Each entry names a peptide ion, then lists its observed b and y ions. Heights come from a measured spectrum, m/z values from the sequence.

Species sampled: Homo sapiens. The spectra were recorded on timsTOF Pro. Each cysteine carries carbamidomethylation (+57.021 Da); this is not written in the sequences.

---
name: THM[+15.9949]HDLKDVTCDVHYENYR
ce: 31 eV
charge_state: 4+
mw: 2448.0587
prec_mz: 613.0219
peaks:
- peak_mz: 239.114
  rel: 0.136
  ann: "b2"
- peak_mz: 319.621
  rel: 0.165
  ann: "b5++"
- peak_mz: 338.182
  rel: 0.312
  ann: "y2"
- peak_mz: 372.669
  rel: 0.129
  ann: "y5++"
- peak_mz: 376.163
  rel: 0.226
  ann: "b6++"
- peak_mz: 386.149
  rel: 0.136
  ann: "b3"
- peak_mz: 440.211
  rel: 0.174
  ann: "b7++"
- peak_mz: 441.199
  rel: 0.378
  ann: "y6++"
- peak_mz: 452.225
  rel: 0.131
  ann: "y3"
- peak_mz: 490.733
  rel: 0.396
  ann: "y7++"
- peak_mz: 497.724
  rel: 0.455
  ann: "b8++"
- peak_mz: 523.208
  rel: 0.113
  ann: "b4"
- peak_mz: 547.258
  rel: 0.131
  ann: "b9++"
- peak_mz: 548.246
  rel: 0.134
  ann: "y8++"
- peak_mz: 581.268
  rel: 0.514
  ann: "y4"
- peak_mz: 597.782
  rel: 0.199
  ann: "b10++"
- peak_mz: 628.262
  rel: 0.147
  ann: "y9++"
- peak_mz: 638.235
  rel: 0.156
  ann: "b5"
- peak_mz: 678.786
  rel: 0.195
  ann: "y10++"
- peak_mz: 728.320
  rel: 0.238
  ann: "y11++"
- peak_mz: 735.311
  rel: 0.197
  ann: "b12++"
- peak_mz: 744.331
  rel: 1.000
  ann: "y5"
- peak_mz: 751.319
  rel: 0.224
  ann: "b6"
- peak_mz: 784.845
  rel: 0.226
  ann: "b13++"
- peak_mz: 785.833
  rel: 0.597
  ann: "y12++"
- peak_mz: 849.881
  rel: 0.256
  ann: "y13++"
- peak_mz: 879.414
  rel: 0.088
  ann: "b7"
- peak_mz: 881.390
  rel: 0.265
  ann: "y6"
- peak_mz: 934.906
  rel: 0.165
  ann: "b15++"
- peak_mz: 963.936
  rel: 0.170
  ann: "y15++"
- peak_mz: 980.458
  rel: 0.138
  ann: "y7"
- peak_mz: 994.441
  rel: 0.095
  ann: "b8"
- peak_mz: 1093.510
  rel: 0.050
  ann: "b9"
- peak_mz: 1095.485
  rel: 0.106
  ann: "y8"
- peak_mz: 1255.516
  rel: 0.120
  ann: "y9"
- peak_mz: 1354.588
  rel: 0.129
  ann: "b11"
- peak_mz: 1570.659
  rel: 0.070
  ann: "y12"

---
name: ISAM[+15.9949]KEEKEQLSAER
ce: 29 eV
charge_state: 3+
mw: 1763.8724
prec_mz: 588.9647
peaks:
- peak_mz: 272.160
  rel: 0.467
  ann: "b3"
- peak_mz: 304.162
  rel: 0.212
  ann: "y2"
- peak_mz: 375.199
  rel: 0.664
  ann: "y3"
- peak_mz: 403.192
  rel: 0.073
  ann: "b7++"
- peak_mz: 419.196
  rel: 0.438
  ann: "b4"
- peak_mz: 462.231
  rel: 1.000
  ann: "y4"
- peak_mz: 480.759
  rel: 0.759
  ann: "y8++"
- peak_mz: 545.280
  rel: 0.380
  ann: "y9++"
- peak_mz: 575.315
  rel: 0.825
  ann: "y5"
- peak_mz: 595.790
  rel: 0.445
  ann: "b10++"
- peak_mz: 609.802
  rel: 0.540
  ann: "y10++"
- peak_mz: 652.332
  rel: 0.569
  ann: "b11++"
- peak_mz: 673.849
  rel: 0.883
  ann: "y11++"
- peak_mz: 676.333
  rel: 0.431
  ann: "b6"
- peak_mz: 695.848
  rel: 0.321
  ann: "b12++"
- peak_mz: 703.373
  rel: 0.314
  ann: "y6"
- peak_mz: 747.367
  rel: 0.372
  ann: "y12++"
- peak_mz: 782.885
  rel: 0.664
  ann: "y13++"
- peak_mz: 805.376
  rel: 0.197
  ann: "b7"
- peak_mz: 826.401
  rel: 0.599
  ann: "y14++"
- peak_mz: 832.416
  rel: 0.599
  ann: "y7"
- peak_mz: 960.511
  rel: 0.365
  ann: "y8"
- peak_mz: 1089.553
  rel: 0.197
  ann: "y9"
- peak_mz: 1218.596
  rel: 0.197
  ann: "y10"
- peak_mz: 1346.691
  rel: 0.307
  ann: "y11"

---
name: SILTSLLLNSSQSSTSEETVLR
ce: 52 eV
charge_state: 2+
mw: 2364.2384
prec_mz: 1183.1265
peaks:
- peak_mz: 288.203
  rel: 1.000
  ann: "y2"
- peak_mz: 314.207
  rel: 0.744
  ann: "b3"
- peak_mz: 387.271
  rel: 0.592
  ann: "y3"
- peak_mz: 415.255
  rel: 0.440
  ann: "b4"
- peak_mz: 488.319
  rel: 0.744
  ann: "y4"
- peak_mz: 502.287
  rel: 0.560
  ann: "b5"
- peak_mz: 615.371
  rel: 0.800
  ann: "b6"
- peak_mz: 617.362
  rel: 0.576
  ann: "y5"
- peak_mz: 728.455
  rel: 0.816
  ann: "b7"
- peak_mz: 746.404
  rel: 0.408
  ann: "y6"
- peak_mz: 833.436
  rel: 0.416
  ann: "y7"
- peak_mz: 841.539
  rel: 0.264
  ann: "b8"
- peak_mz: 934.484
  rel: 0.088
  ann: "y8"
- peak_mz: 955.582
  rel: 0.104
  ann: "b9"
- peak_mz: 1021.516
  rel: 0.240
  ann: "y9"
- peak_mz: 1042.614
  rel: 0.224
  ann: "b10"
- peak_mz: 1108.548
  rel: 0.448
  ann: "y10"
- peak_mz: 1236.607
  rel: 0.192
  ann: "y11"
- peak_mz: 1323.639
  rel: 0.200
  ann: "y12"
- peak_mz: 1344.737
  rel: 0.080
  ann: "b13"
- peak_mz: 1410.671
  rel: 0.408
  ann: "y13"
- peak_mz: 1524.714
  rel: 0.216
  ann: "y14"
- peak_mz: 1637.798
  rel: 0.112
  ann: "y15"

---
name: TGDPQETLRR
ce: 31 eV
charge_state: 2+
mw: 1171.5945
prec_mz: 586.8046
peaks:
- peak_mz: 274.103
  rel: 1.000
  ann: "b3"
- peak_mz: 331.220
  rel: 0.508
  ann: "y2"
- peak_mz: 371.156
  rel: 0.287
  ann: "b4"
- peak_mz: 499.215
  rel: 0.082
  ann: "b5"
- peak_mz: 545.352
  rel: 0.976
  ann: "y4"
- peak_mz: 628.257
  rel: 0.443
  ann: "b6"
- peak_mz: 674.394
  rel: 0.688
  ann: "y5"
- peak_mz: 729.305
  rel: 0.361
  ann: "b7"
- peak_mz: 802.453
  rel: 0.565
  ann: "y6"
- peak_mz: 842.389
  rel: 0.188
  ann: "b8"
- peak_mz: 899.506
  rel: 0.484
  ann: "y7"
- peak_mz: 998.490
  rel: 0.533
  ann: "b9"

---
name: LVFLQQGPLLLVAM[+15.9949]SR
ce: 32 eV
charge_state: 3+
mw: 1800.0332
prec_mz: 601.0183
peaks:
- peak_mz: 360.228
  rel: 0.395
  ann: "b3"
- peak_mz: 409.186
  rel: 0.404
  ann: "y3"
- peak_mz: 480.223
  rel: 0.631
  ann: "y4"
- peak_mz: 536.813
  rel: 0.754
  ann: "y10++"
- peak_mz: 579.292
  rel: 1.000
  ann: "y5"
- peak_mz: 600.842
  rel: 0.254
  ann: "y11++"
- peak_mz: 601.371
  rel: 0.482
  ann: "b5"
- peak_mz: 692.376
  rel: 0.211
  ann: "y6"
- peak_mz: 729.429
  rel: 0.693
  ann: "b6"
- peak_mz: 805.460
  rel: 0.333
  ann: "y7"
- peak_mz: 996.588
  rel: 0.202
  ann: "b9"
- peak_mz: 1015.597
  rel: 0.526
  ann: "y9"
- peak_mz: 1072.618
  rel: 0.412
  ann: "y10"
- peak_mz: 1200.677
  rel: 0.096
  ann: "y11"

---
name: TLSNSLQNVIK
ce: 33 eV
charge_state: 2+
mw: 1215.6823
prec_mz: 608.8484
peaks:
- peak_mz: 215.139
  rel: 1.000
  ann: "b2"
- peak_mz: 260.197
  rel: 0.536
  ann: "y2"
- peak_mz: 359.265
  rel: 0.732
  ann: "y3"
- peak_mz: 473.308
  rel: 0.474
  ann: "y4"
- peak_mz: 503.246
  rel: 0.309
  ann: "b5"
- peak_mz: 601.367
  rel: 0.351
  ann: "y5"
- peak_mz: 616.330
  rel: 0.134
  ann: "b6"
- peak_mz: 714.451
  rel: 0.835
  ann: "y6"
- peak_mz: 744.389
  rel: 0.732
  ann: "b7"
- peak_mz: 801.483
  rel: 0.289
  ann: "y7"
- peak_mz: 858.432
  rel: 0.443
  ann: "b8"
- peak_mz: 915.526
  rel: 0.113
  ann: "y8"
- peak_mz: 957.500
  rel: 0.278
  ann: "b9"
- peak_mz: 1002.558
  rel: 0.722
  ann: "y9"
- peak_mz: 1115.642
  rel: 0.247
  ann: "y10"